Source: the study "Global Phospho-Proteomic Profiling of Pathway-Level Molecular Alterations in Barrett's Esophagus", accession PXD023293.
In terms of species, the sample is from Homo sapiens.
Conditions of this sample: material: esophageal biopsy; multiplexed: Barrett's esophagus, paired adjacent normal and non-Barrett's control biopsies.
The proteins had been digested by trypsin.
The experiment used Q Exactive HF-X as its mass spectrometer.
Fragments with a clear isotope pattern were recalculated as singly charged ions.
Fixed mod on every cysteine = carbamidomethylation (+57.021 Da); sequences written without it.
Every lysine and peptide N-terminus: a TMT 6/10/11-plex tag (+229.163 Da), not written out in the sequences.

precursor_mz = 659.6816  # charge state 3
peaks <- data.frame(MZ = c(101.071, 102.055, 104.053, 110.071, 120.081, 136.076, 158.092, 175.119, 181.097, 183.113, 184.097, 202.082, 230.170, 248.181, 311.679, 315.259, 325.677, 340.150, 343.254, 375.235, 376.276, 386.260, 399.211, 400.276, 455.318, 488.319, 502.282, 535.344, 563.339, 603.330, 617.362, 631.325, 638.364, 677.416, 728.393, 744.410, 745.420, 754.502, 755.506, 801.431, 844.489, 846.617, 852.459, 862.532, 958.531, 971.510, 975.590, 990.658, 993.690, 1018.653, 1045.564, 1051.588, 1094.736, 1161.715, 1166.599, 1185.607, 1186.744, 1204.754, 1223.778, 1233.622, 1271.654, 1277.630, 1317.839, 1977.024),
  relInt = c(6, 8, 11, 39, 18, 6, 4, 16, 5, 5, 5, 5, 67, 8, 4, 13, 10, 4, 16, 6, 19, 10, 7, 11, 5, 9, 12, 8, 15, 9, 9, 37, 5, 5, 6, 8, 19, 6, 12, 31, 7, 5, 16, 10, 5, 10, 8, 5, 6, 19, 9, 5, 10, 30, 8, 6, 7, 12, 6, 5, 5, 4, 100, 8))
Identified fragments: 101.071 (imm Q), 102.055 (imm E), 104.053 (imm M), 158.092 (y1-17), 175.119 (y1), 230.170 (intact tag), 375.235 (y3), 488.319 (y4), 502.282 (b3), 603.330 (a4), 617.362 (y5), 631.325 (b4), 728.393 (y6-17), 744.410 (b5), 745.420 (y6), 801.431 (b6), 844.489 (y7), 958.531 (y8), 1045.564 (y9), 1233.622 (y11), 1977.024 (precursor)
Leading candidate: GSQELGMSNVQELSLR
Match probability: 99%
Competing matches: -
Modifications: only the fixed ones
Elemental formula: C79[13C]4H142N23[15N]O29S
Monoisotopic mass: 1976.0200 Da
Protein: Brefeldin A-inhibited guanine nucleotide-exchange protein 1 (ARFGEF1, Q9Y6D6)
Taxon: Homo sapiens
Measured neutral mass: 1976.023 Da
Stretches of unproven order: G1-Q3, S14-L15